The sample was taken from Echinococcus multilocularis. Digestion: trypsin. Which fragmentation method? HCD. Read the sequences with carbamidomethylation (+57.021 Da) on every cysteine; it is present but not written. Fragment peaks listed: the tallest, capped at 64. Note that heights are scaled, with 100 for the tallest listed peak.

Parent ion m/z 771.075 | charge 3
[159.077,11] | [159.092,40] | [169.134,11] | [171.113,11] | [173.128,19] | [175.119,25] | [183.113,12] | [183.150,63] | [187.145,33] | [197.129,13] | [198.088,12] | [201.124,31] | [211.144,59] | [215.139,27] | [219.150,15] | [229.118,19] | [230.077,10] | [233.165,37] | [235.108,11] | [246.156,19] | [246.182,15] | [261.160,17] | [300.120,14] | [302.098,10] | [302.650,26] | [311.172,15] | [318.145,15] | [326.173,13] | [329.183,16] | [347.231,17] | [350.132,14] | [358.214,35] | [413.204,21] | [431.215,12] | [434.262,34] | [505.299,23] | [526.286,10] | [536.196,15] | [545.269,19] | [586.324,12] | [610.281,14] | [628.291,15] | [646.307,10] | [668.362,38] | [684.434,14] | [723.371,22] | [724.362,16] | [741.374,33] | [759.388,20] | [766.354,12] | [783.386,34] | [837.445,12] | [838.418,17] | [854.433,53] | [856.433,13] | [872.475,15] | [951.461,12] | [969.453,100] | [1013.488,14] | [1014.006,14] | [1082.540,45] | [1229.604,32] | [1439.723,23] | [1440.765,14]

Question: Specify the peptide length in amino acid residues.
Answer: 21 residues in total.

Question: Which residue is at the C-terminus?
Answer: Lysine (K)

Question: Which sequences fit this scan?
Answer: ISETLNTLPLFIDADYASTVK, 99%

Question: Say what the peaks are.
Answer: y9 at 969.453; LP-CO internal at 183.150; LP internal at 211.144; y8 at 854.433; y10 at 1082.540; y6 at 668.362; LF-CO internal at 233.165; PLF internal at 358.214; y4 at 434.262; y7 at 783.386; TL-CO internal at 187.145; b7-H2O at 741.374; y11 at 1229.604; b2 at 201.124; TL internal at 215.139; y5 at 505.299; b4-H2O at 413.204; b7 at 759.388; a2 at 173.128; ID internal at 229.118; y3 at 347.231; LF internal at 261.160; TLN internal at 329.183; y2 at 246.182; b8 at 872.475; TLN-H2O internal at 311.172; ADY internal at 350.132; b13-NH3 at 1440.765; y6-NH3 2+ at 326.173; TL-H2O internal at 197.129; b4 at 431.215; PLFID internal at 586.324; b2-H2O at 183.113; YA internal at 235.108; AS internal at 159.077; DAD internal at 302.098; b5-H2O at 526.286

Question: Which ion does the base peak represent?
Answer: m/z 969.453 represents y9, namely the last 9 residues (DADYASTVK), charge 1+.

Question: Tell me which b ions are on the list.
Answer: b2, b4, b7 and b8.

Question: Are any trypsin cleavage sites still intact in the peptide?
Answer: None.

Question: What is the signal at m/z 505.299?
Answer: The peak at m/z 505.299 comes from y5, that is, the last 5 residues (ASTVK), charge 1+.